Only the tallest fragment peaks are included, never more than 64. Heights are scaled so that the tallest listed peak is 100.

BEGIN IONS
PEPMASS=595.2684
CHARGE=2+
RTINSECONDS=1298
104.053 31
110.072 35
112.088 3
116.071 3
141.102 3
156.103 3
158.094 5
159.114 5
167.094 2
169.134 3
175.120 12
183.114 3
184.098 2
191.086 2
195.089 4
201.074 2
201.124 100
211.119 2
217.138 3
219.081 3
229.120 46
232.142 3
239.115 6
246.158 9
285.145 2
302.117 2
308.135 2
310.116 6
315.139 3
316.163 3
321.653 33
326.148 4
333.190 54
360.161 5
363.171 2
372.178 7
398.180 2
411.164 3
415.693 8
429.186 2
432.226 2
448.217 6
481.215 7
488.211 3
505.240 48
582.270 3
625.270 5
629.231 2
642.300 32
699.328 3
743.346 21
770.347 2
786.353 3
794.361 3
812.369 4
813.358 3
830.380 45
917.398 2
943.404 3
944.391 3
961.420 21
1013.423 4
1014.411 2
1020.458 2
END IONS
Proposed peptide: DLMSTHGDTGR [99%]
Bonds covered: 9 of 10 | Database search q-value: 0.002 | Precursor neutral mass: 1188.522 Da | Order taken from the database: D1-L2
Fragment matches:
| m/z | ion |
|---|---|
| 201.124 | a2 |
| 333.190 | y3 |
| 505.240 | y5 |
| 229.120 | b2 |
| 830.380 | y8 |
| 110.072 | imm H |
| 321.653 | y6(2+) |
| 642.300 | y6 |
| 104.053 | imm M |
| 743.346 | y7 |
| 961.420 | y9 |
| 175.120 | y1 |
| 415.693 | y8(2+) |
| 372.178 | y7(2+) |
| 481.215 | y9(2+) |
| 239.115 | internal TH |
| 310.116 | internal HGD |
| 448.217 | y4 |
| 360.161 | b3 |
| 625.270 | y6-NH3 |
| 158.094 | y1-NH3 |
| 326.148 | internal STH |
| 812.369 | y8-H2O |
| 195.089 | internal HG |
| 316.163 | y3-NH3 |
| 813.358 | y8-NH3 |
| 411.164 | internal THGD |
| 488.211 | y5-NH3 |
| 112.088 | imm R-NH3 |
| 232.142 | y2 |
| 219.081 | internal MS |
| 943.404 | y9-H2O |
| 944.391 | y9-NH3 |
| 429.186 | b4-H2O |
| 211.119 | internal TH-CO |
| 167.094 | internal HG-CO |
| 308.135 | internal STH-H2O |
| 191.086 | internal MS-CO |
| 363.171 | y7-H2O(2+) |

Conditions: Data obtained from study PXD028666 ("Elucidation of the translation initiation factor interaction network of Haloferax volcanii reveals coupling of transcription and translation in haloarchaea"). Sample species: Haloferax volcanii. Sample details: material: cytoplasmic extract, nickel affinity eluate; extract: His6-tag co-affinity isolation, tryptic digest. Protein cleavage by trypsin. Fragmentation: HCD; instrument: LTQ Orbitrap Velos.